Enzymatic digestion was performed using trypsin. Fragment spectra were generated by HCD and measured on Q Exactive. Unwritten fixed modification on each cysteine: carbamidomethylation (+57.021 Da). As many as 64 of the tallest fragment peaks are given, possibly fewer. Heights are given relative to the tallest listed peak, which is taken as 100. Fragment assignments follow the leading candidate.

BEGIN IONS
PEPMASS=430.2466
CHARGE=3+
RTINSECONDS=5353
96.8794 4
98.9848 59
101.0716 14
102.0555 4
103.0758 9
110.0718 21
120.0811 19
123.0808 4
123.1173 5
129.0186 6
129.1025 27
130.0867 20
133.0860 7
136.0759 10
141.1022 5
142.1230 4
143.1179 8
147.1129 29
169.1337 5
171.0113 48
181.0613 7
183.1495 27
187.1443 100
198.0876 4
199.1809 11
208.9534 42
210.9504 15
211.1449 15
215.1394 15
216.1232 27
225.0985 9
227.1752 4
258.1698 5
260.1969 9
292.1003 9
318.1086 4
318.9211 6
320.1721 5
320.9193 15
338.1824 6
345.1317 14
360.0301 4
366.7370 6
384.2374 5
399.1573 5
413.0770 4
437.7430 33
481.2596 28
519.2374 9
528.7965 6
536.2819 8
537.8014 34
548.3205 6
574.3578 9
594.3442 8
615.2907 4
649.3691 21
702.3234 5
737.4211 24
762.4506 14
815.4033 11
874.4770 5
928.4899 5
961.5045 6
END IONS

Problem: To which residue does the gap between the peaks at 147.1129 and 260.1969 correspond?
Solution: The gap comes to 113.0840. The residue that fits is leucine or isoleucine (L/I), residue mass 113.0841.

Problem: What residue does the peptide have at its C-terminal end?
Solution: Lysine, written K.

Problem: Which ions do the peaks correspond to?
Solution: 147.11 y1 | 260.20 y2 | 187.14 y3++ | 574.36 y5 | 737.42 y6 | 874.48 y7 | 437.74 y7++ | 961.50 y8 | 481.26 y8++ | 537.80 y9++ | 594.34 y10++ | 215.14 b2 | 129.10 y1-H2O | 130.09 y1-NH3 | 528.80 y9-H2O++ | 320.17 internal LSH-H2O | 338.18 internal LSH | 110.07 imm. H | 136.08 imm. Y

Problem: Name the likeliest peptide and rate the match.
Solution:
1. TLLSHYSNLLK 0.99

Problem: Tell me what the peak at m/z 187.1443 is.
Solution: m/z 187.1443 is labelled y3++, which refers to the last 3 residues (LLK), charge 2+.

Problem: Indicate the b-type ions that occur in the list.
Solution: b2.

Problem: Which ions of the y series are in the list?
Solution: y1, y2, y3, y5, y6, y7, y8, y9 and y10.

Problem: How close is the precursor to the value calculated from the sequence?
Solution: -0.6 ppm, based on a calculated m/z of 430.2468.